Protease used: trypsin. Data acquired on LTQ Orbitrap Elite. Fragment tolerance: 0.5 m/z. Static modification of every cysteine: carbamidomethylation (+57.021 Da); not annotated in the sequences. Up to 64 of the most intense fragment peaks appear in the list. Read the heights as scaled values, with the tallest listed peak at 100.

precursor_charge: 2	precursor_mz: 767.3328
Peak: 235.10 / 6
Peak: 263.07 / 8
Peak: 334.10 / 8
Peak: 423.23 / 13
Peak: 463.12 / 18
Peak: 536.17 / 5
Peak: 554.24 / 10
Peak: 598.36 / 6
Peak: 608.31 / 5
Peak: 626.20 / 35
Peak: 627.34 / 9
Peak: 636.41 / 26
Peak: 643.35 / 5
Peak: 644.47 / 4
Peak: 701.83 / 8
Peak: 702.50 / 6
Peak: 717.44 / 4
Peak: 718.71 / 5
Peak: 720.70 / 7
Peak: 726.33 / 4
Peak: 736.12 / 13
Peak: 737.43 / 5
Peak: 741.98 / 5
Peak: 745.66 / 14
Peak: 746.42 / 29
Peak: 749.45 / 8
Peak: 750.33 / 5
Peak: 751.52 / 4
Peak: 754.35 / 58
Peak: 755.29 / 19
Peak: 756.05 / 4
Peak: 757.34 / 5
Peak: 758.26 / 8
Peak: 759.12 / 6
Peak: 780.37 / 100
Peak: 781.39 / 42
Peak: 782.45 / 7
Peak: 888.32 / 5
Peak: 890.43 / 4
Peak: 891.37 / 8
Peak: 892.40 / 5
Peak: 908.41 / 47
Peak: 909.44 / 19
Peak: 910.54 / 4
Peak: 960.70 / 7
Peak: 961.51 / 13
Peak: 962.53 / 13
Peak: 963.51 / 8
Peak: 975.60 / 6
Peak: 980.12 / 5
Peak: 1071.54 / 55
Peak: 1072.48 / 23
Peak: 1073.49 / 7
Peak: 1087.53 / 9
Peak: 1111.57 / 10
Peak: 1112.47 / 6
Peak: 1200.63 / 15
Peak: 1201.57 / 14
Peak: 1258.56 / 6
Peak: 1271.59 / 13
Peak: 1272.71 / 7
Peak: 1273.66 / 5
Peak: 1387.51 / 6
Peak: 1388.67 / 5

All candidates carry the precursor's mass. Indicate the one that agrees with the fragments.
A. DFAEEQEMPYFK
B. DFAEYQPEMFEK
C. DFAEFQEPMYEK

DFAEYQPEMFEK, labeled B. Matched b and y ions by option: 12 for A, 18 for B and 10 for C.

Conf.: 0.99
Fragment matches: a2+ = 235.10, b2+ = 263.07, b3+ = 334.10, y3+ = 423.23, b4+ = 463.12, y4+ = 554.24, a5+ = 598.36, b5-H2O+ = 608.31, b5+ = 626.20, b5+ 13C = 627.34, y10++ = 636.41, a6+ = 726.33, b6-NH3+ = 737.43, b6+ = 754.35, b6+ 13C = 755.29, y6+ = 780.37, y6+ 13C = 781.39, y7-H2O+ = 890.43, y7-NH3+ = 891.37, y7-NH3+ 13C = 892.40, y7+ = 908.41, y7+ 13C = 909.44, b8-H2O+ = 962.53, y8+ = 1071.54, y8+ 13C = 1072.48, b9+ = 1111.57, b9+ 13C = 1112.47, y9+ = 1200.63, b10+ = 1258.56, y10+ = 1271.59, y10+ 13C = 1272.71, b11+ = 1387.51, b11+ 13C = 1388.67